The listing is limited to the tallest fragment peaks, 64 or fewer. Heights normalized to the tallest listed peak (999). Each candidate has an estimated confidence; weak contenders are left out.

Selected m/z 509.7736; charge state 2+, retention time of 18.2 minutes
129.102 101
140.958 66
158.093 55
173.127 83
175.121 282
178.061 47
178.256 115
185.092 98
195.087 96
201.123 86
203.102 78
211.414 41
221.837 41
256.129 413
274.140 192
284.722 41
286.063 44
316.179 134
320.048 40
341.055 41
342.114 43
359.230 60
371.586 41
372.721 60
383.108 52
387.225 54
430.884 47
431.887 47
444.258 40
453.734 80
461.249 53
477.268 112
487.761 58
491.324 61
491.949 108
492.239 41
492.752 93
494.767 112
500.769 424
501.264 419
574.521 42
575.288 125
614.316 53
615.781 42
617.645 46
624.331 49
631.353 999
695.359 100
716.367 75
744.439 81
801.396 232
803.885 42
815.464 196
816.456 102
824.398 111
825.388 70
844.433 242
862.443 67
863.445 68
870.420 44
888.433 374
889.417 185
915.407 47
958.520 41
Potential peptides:
* ISSRNTGQR: 99%
Formula: C39H71N17O15; Error: +1.1 ppm; Explained intensity: 33%; Backbone bonds with an ion: 5 of 8; Measured neutral mass: 1017.533 Da; Residues the ladder does not order: I1-S2, S3-R4, T6-G7
Matched peaks:
129.102 101 ?
140.958 66 ?
158.093 55 y1-NH3
173.127 83 a2
175.121 282 y1
178.061 47 ?
178.256 115 ?
185.092 98 ?
195.087 96 ?
201.123 86 b2
203.102 78 ?
211.414 41 ?
221.837 41 ?
256.129 413 ?
274.140 192 ?
284.722 41 ?
286.063 44 ?
316.179 134 ?
320.048 40 ?
341.055 41 ?
342.114 43 ?
359.230 60 ?
371.586 41 ?
372.721 60 ?
383.108 52 ?
387.225 54 ?
430.884 47 ?
431.887 47 ?
444.258 40 b4
453.734 80 ?
461.249 53 y4
477.268 112 ?
487.761 58 ?
491.324 61 ?
491.949 108 ?
492.239 41 ?
492.752 93 ?
494.767 112 ?
500.769 424 prec-H2O^2
501.264 419 prec-NH3^2
574.521 42 ?
575.288 125 y5
614.316 53 ?
615.781 42 ?
617.645 46 ?
624.331 49 ?
631.353 999 ?
695.359 100 ?
716.367 75 b7
744.439 81 ?
801.396 232 y7-NH3
803.885 42 ?
815.464 196 ?
816.456 102 ?
824.398 111 ?
825.388 70 ?
844.433 242 b8
862.443 67 ?
863.445 68 ?
870.420 44 ?
888.433 374 y8-NH3
889.417 185 ?
915.407 47 ?
958.520 41 ?

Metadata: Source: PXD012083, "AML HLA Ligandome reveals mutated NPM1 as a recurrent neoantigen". The biological source of the sample is Homo sapiens. The sample: clinical group: acute myeloid leukemia; extract: HLA-bound peptides (immunoprecipitation). The peptides were analyzed without enzymatic digestion. Ion dissociation was performed by HCD.